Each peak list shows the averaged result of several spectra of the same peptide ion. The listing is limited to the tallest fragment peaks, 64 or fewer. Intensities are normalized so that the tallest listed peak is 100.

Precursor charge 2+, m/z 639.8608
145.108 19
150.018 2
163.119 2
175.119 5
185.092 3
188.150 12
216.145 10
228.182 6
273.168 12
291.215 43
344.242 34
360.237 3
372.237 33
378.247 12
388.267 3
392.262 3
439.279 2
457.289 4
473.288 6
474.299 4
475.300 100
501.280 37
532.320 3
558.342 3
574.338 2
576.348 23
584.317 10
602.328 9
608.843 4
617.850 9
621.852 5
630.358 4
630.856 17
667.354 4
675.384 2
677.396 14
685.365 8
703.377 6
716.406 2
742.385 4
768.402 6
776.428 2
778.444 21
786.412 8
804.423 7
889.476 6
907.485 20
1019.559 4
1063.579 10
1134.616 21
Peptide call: [iTRAQ4plex]-AGVETTTPSK[iTRAQ4plex] (0.99)
Modifications: an iTRAQ 4-plex tag on the N-terminus and an iTRAQ 4-plex tag on K10
Cleavages seen: 9 of 9
Order not shown by the fragments: none
Labelled peaks:
mz,ion
145.11,intact tag
185.09,internal-PS
188.15,a1
216.15,b1
273.17,b2
291.22,y1
344.24,a3
360.24,y2-H2O
372.24,b3
378.25,y2
457.29,y3-H2O
473.29,a4
475.30,y3
501.28,b4
558.34,y4-H2O
574.34,a5
576.35,y4
584.32,b5-H2O
602.33,b5
630.86,prec-H2O++
675.38,a6
677.40,y5
685.37,b6-H2O
703.38,b6
776.43,a7
778.44,y6
786.41,b7-H2O
804.42,b7
889.48,y7-H2O
907.49,y7
1063.58,y9

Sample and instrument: In terms of species, the sample is from Plasmodium falciparum. The peptide ions were fragmented by HCD.